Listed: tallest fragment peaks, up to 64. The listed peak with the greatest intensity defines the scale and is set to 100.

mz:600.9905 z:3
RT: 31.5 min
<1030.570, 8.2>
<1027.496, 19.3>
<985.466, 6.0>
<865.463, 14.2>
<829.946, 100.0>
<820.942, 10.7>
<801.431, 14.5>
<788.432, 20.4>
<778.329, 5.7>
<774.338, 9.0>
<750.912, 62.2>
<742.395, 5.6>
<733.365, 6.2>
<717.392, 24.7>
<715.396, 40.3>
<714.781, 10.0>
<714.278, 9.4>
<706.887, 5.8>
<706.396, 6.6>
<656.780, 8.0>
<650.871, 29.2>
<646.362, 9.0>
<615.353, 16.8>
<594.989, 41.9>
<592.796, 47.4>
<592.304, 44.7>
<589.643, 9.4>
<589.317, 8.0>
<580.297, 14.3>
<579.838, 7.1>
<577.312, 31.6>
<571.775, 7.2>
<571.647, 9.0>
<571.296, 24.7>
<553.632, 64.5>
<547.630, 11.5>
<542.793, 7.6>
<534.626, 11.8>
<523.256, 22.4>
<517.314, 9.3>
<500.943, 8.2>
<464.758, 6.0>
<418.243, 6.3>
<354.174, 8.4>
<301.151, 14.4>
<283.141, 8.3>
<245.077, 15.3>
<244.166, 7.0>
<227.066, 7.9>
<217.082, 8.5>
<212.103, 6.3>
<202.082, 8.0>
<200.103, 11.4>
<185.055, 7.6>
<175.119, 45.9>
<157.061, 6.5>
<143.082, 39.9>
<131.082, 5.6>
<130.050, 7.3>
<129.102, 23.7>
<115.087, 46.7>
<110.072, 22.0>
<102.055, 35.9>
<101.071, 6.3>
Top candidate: AAGTAEAAKNKAAEVKDR - secure, 99%
Formula: C74H129N25O27; Calculated monoisotopic mass: 1799.9490 Da; Intensity explained: 64%; Bonds covered: 15 of 17; Neutral mass: 1799.950 Da; Residues whose order the peaks leave open: N10-K11, K16-D17
Peaks accounted for:
m/z 102.055: E immonium
m/z 115.087: a2
m/z 143.082: b2
m/z 175.119: y1
m/z 200.103: b3
m/z 283.141: b4-H2O
m/z 301.151: b4
m/z 354.174: b5-H2O
m/z 418.243: y3
m/z 517.314: y4
m/z 534.626: y15+++
m/z 542.793: b12++
m/z 553.632: y16+++
m/z 577.312: y17+++
m/z 579.838: y10++
m/z 594.989: parent-H2O+++
m/z 615.353: y11++
m/z 646.362: y5
m/z 650.871: y12++
m/z 706.396: y13-H2O++
m/z 706.887: y13-NH3++
m/z 715.396: y13++
m/z 717.392: y6
m/z 742.395: y14-NH3++
m/z 750.912: y14++
m/z 788.432: y7
m/z 801.431: y15++
m/z 820.942: y16-H2O++
m/z 829.946: y16++
m/z 865.463: y17++
m/z 1030.570: y9

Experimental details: The sample: material: tempeh; extract: SDS lysate, S-Trap tryptic peptides. The digestion used trypsin. Instrument: Orbitrap Exploris 480; fragmentation: HCD.